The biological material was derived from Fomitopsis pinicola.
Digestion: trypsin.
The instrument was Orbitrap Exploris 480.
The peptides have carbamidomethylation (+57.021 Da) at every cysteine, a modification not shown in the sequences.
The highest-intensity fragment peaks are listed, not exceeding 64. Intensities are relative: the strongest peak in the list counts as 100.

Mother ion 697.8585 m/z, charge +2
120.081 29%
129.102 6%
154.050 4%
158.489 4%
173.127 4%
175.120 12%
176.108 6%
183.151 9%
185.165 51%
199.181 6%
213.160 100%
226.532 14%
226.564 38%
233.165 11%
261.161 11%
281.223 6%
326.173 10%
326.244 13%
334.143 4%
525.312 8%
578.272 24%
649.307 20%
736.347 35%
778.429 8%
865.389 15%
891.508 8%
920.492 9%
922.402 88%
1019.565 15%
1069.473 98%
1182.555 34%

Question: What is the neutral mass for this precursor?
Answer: Neutral mass: 1393.702 Da; formula: (m/z − 1.00728) × 2.

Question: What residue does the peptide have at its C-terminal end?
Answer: Arginine, written R.

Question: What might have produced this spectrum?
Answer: VLIFGESAGGGMTR, very strong, 99%

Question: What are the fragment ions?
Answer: 175.120 = y1 | 578.272 = y6 | 649.307 = y7 | 736.347 = y8 | 865.389 = y9 | 922.402 = y10 | 1069.473 = y11 | 1182.555 = y12 | 213.160 = b2 | 326.244 = b3 | 185.165 = a2 | 233.165 = internal IF-CO | 261.161 = internal IF | 120.081 = immonium F